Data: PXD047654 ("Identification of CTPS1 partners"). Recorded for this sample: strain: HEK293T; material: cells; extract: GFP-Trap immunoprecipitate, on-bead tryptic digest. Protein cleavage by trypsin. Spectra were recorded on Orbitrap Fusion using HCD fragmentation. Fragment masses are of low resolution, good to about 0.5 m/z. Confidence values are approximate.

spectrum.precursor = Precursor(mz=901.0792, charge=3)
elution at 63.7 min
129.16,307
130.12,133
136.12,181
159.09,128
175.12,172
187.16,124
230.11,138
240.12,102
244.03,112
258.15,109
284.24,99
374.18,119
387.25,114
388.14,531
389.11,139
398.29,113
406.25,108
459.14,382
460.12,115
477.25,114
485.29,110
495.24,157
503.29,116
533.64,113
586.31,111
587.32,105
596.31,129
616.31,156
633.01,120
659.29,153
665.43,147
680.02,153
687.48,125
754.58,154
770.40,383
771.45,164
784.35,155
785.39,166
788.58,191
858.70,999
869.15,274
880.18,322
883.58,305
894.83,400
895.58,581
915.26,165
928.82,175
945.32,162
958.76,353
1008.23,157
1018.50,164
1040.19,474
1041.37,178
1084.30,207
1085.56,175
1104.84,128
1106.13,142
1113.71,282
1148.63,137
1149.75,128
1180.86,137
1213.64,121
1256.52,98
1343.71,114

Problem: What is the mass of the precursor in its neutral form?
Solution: By the relation M = (m/z − 1.00728) × 3, M is 2700.216 Da.

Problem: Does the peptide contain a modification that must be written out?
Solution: Yes, it carries oxidation on M3.

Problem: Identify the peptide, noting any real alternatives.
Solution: QEM(+15.99)AFYSLPEFEEWKSSTPNHK
Estimated confidence: very high

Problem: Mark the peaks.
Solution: y2 284.24, y3 398.29, y4 495.24, y5 596.31, y7 770.40, y10 1213.64, y15^2+ 915.26, y16^2+ 958.76, y17^2+ 1040.19, y18^2+ 1113.71, b2 258.15, y1-18 129.16, y4-18 477.25, y6-18 665.43, b2-18 240.12, b3-17 388.14, b4-17 459.14, a2 230.11, y14^2+ or y21^3+ 858.70, Imm-Y 136.12, Imm-W 159.09, b3-17 isotope 389.11, b4-17 isotope 460.12, y7 isotope 771.45